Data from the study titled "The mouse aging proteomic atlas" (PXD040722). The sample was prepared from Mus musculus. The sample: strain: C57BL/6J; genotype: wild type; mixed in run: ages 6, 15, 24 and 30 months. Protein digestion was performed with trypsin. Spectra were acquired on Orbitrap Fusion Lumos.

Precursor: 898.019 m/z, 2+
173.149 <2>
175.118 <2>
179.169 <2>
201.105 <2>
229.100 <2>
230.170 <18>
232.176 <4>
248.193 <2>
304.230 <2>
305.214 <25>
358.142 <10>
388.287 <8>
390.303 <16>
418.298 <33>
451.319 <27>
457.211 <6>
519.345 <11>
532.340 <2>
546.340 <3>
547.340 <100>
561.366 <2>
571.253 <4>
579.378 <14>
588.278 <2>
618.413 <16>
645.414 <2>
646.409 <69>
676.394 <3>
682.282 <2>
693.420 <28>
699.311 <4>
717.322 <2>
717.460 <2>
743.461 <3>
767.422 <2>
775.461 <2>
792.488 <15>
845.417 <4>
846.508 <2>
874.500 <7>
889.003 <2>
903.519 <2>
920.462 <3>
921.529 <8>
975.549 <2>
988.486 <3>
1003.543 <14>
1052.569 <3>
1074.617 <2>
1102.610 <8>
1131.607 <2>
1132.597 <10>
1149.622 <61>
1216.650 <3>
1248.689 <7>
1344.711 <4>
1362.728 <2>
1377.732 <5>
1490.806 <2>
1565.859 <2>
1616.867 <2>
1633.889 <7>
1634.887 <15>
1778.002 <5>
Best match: (+304.21)-LEVPMEVNQK(+304.21) - 99%
PTMs: a TMTpro tag on the N-terminus and a TMTpro tag on K10
Chemical formula: C67[13C]14H137N15[15N]4O23S
Calculated monoisotopic mass: 1794.0207 Da
Intensity explained: 84%
Backbone bonds with an ion: 9 of 9
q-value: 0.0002
Source protein: Basal cell adhesion molecule (Bcam, Q9R069)
Protein positions: 185-194
Taxon: Mus musculus
Assigned peaks: 451.319 (y1); 579.378 (y2); 693.420 (y3); 792.488 (y4); 921.529 (y5); 1052.569 (y6); 1149.622 (y7); 1248.689 (y8); 1377.732 (y9); 418.298 (b1); 547.340 (b2); 646.409 (b3); 743.461 (b4); 874.500 (b5); 1003.543 (b6); 1102.610 (b7); 1216.650 (b8); 1344.711 (b9); 561.366 (y2-H2O); 676.394 (y3-NH3); 775.461 (y4-NH3); 903.519 (y5-H2O); 1131.607 (y7-H2O); 1132.597 (y7-NH3); 390.303 (a1); 519.345 (a2); 618.413 (a3); 846.508 (a5); 975.549 (a6); 1074.617 (a7); 889.003 (precursor-H2O(2+)); 201.105 (int PM-CO); 229.100 (int PM); 358.142 (int PME); 457.211 (int EVPM); 571.253 (int PMEVN); 699.311 (int PMEVNQ); 305.214 (cleaved tag)